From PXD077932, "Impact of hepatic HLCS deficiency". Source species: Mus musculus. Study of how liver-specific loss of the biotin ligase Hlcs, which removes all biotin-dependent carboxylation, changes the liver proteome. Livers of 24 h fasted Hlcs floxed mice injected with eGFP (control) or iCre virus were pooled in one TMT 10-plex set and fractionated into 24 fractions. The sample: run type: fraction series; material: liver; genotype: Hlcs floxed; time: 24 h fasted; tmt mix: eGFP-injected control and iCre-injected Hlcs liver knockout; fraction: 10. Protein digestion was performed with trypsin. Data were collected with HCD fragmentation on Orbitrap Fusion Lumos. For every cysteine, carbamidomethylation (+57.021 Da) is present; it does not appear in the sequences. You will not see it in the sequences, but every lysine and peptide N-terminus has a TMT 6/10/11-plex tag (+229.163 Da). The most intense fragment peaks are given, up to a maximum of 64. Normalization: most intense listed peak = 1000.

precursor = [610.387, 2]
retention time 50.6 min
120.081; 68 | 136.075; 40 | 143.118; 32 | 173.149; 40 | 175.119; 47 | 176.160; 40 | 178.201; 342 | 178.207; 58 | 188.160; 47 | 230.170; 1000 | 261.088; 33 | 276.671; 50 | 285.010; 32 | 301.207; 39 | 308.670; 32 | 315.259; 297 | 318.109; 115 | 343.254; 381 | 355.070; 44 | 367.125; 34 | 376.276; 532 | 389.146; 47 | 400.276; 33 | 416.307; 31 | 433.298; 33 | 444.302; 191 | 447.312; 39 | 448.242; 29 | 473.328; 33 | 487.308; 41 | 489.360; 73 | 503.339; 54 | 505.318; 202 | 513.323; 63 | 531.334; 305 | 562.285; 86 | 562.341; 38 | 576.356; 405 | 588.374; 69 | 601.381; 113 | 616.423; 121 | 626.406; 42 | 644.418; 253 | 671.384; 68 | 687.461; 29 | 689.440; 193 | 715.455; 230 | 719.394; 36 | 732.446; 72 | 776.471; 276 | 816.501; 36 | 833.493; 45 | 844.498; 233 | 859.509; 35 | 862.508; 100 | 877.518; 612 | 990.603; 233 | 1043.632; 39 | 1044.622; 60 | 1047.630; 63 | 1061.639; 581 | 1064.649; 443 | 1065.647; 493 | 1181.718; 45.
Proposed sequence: LTSIAEK, 0.98
Mods: only the fixed ones
Monoisotopic mass: 1218.7589 Da
Cleavages seen: 6 of 6
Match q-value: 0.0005
Residues the ladder does not order: none
Ion assignments: 376.276: y1+; 505.318: y2+; 576.356: y3+; 689.440: y4+; 776.471: y5+; 877.518: y6+; 343.254: b1+; 444.302: b2+; 531.334: b3+; 644.418: b4+; 715.455: b5+; 844.498: b6+; 487.308: y2-H2O+; 859.509: y6-H2O+; 513.323: b3-H2O+; 626.406: b4-H2O+; 315.259: a1+; 416.307: a2+; 503.339: a3+; 616.423: a4+; 687.461: a5+; 816.501: a6+; 601.381: prec-H2O++; 230.170: cleaved tag